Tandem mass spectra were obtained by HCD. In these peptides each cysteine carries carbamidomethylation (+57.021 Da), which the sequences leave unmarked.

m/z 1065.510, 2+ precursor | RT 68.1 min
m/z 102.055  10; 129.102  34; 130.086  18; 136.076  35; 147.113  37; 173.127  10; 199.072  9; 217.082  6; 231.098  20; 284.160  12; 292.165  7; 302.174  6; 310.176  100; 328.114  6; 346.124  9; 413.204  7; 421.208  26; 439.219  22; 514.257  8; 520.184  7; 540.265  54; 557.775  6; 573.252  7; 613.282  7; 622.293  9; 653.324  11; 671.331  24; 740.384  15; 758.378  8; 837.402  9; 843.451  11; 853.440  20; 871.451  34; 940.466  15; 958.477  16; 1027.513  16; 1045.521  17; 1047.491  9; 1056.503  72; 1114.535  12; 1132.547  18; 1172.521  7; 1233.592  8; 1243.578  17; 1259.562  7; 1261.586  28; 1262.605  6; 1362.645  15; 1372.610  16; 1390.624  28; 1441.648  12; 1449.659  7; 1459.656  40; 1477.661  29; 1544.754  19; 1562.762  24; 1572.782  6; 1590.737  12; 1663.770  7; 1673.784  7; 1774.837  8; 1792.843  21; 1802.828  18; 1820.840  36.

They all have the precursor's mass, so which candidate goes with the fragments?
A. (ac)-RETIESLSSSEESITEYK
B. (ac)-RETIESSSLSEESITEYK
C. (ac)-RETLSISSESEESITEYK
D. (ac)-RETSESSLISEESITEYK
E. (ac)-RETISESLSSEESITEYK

Answer: A

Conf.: high
Explained peaks:
mz,ion
102.06,imm. E
129.10,y1-H2O
130.09,y1-NH3
136.08,imm. Y
147.11,y1
199.07,int(ES-H2O)
217.08,int(ES)
231.10,int(ET)
292.17,y2-H2O
310.18,y2
328.11,int(SEE-H2O)
346.12,int(SEE)
421.21,y3-H2O
439.22,y3
514.26,b9-H2O^2+
540.27,y4
557.78,b10-H2O^2+
622.29,b11-H2O^2+
653.32,b5-H2O
671.33,b5
740.38,y6
758.38,b6
837.40,b15-H2O^2+
843.45,a7
853.44,b7-H2O
871.45,b7
940.47,b8-H2O
958.48,b8
1027.51,b9-H2O
1045.52,b9
1056.50,precursor-H2O^2+
1114.54,b10-H2O
1132.55,b10
1172.52,y10
1233.59,a11
1243.58,b11-H2O
1259.56,y11
1261.59,b11
1372.61,b12-H2O
1390.62,b12
1441.65,y13-H2O
1449.66,a13
1459.66,y13
1477.66,b13
1590.74,b14
1673.78,b15-H2O
1792.84,a16
1802.83,y16
1820.84,b16